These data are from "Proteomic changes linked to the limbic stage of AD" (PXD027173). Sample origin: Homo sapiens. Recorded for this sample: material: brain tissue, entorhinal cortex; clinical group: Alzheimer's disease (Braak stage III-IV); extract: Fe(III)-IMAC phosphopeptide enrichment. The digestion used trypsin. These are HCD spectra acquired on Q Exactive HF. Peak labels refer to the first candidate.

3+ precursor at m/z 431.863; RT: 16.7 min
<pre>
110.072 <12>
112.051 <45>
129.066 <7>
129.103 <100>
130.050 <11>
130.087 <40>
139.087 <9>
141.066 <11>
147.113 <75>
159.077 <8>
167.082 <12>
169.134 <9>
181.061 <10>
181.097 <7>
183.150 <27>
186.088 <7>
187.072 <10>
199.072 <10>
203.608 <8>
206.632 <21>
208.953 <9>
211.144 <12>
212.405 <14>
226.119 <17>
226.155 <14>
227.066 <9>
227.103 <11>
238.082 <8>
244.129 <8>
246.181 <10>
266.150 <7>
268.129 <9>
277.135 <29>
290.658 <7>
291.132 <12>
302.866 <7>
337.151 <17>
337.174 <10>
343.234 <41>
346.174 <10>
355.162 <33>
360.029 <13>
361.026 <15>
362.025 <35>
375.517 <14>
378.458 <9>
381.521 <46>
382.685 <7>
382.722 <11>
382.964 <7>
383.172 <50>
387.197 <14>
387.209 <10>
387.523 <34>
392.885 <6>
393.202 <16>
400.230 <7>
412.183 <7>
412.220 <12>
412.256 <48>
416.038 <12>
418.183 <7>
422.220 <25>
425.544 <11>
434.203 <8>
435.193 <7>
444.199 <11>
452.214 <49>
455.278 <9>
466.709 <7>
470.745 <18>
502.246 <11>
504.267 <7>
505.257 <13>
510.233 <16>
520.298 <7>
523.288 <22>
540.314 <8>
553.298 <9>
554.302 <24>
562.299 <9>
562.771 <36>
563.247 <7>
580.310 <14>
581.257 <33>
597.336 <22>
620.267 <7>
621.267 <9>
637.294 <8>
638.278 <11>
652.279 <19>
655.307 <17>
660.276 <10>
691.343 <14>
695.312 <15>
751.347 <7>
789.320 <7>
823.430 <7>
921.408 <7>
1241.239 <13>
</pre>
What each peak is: [(147.113, "y1 +K"), (246.181, "y2 +V"), (343.234, "y3 +P"), (510.233, "y4 +S[+79.9663]"), (695.312, "y6 +GQ"), (921.408, "y8 +PE"), (129.103, "y1-H2O"), (130.087, "y1-NH3"), (412.256, "y4-H3PO4"), (206.632, "y4-H3PO4^2"), (540.314, "y5-H3PO4"), (621.267, "y5-NH3"), (597.336, "y6-H3PO4"), (823.430, "y8-H3PO4"), (412.220, "y8-H3PO4^2"), (227.066, "b2-H2O"), (355.162, "b3-H2O"), (452.214, "b4-H2O"), (227.103, "b4-NH3^2"), (581.257, "b5-H2O"), (291.132, "b5-H2O^2"), (412.183, "internal PEGQ")]
Candidates: {"EDKPEGQS[+79.9663]PVK": "confident"}
Chemical formula: C51H85N14O23P
Backbone bonds with an ion: 6 of 10
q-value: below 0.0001
Precursor neutral mass: 1292.567 Da
Residues the ladder does not order: E1-K3, P4-E5, G6-Q7